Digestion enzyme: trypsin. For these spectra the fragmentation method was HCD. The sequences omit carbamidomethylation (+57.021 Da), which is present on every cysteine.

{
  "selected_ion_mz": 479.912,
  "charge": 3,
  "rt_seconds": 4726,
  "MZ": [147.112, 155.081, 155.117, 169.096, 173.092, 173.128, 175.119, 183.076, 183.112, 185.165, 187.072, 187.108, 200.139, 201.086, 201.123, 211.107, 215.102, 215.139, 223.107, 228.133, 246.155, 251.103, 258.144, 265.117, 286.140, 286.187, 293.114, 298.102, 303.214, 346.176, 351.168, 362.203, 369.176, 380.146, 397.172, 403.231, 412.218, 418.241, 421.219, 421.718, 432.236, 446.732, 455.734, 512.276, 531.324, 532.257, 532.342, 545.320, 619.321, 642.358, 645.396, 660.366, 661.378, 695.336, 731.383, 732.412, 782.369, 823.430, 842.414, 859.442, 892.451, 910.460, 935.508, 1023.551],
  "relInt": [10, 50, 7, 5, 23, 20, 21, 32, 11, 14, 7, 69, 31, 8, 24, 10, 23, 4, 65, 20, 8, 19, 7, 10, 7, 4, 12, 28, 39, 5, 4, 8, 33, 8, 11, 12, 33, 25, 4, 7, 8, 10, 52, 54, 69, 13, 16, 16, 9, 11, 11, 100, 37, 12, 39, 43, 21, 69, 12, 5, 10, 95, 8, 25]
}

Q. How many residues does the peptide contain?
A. 12 residues long.

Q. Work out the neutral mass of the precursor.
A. The expression (m/z − 1.00728) × 3 evaluates to 1436.714 Da.

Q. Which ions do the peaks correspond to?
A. 147.112 = y1 | 303.214 = y2 | 418.241 = y3 | 531.324 = y4 | 660.366 = y5 | 823.430 = y6 | 412.218 = y6(2+) | 910.460 = y7 | 455.734 = y7(2+) | 1023.551 = y8 | 512.276 = y8(2+) | 619.321 = y10(2+) | 201.086 = b2 | 286.187 = y2-NH3 | 642.358 = y5-H2O | 892.451 = y7-H2O | 446.732 = y7-H2O(2+) | 183.076 = b2-H2O | 298.102 = b3-H2O | 397.172 = b4-H2O | 173.092 = a2 | 173.128 = int(LS-CO) | 183.112 = int(LS-H2O) | 187.072 = int(AD) | 187.108 = int(DV-CO) | 201.123 = int(LS) | 215.102 = int(DV) | 223.107 = int(SY-CO) | 251.103 = int(SY) | 265.117 = int(YE-CO) | 286.140 = int(ADV) | 293.114 = int(YE) | 380.146 = int(SYE)

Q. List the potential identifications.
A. EADVLSYEIDRK
Estimated confidence: 99%
Likely also present: VQADLWAR, 2+, precursor 479.76. Ions: 175.119 = y1 | 228.133 = b2 | 246.155 = y2 | 432.236 = y3 | 545.320 = y4 | 731.383 = y6 | 859.442 = y7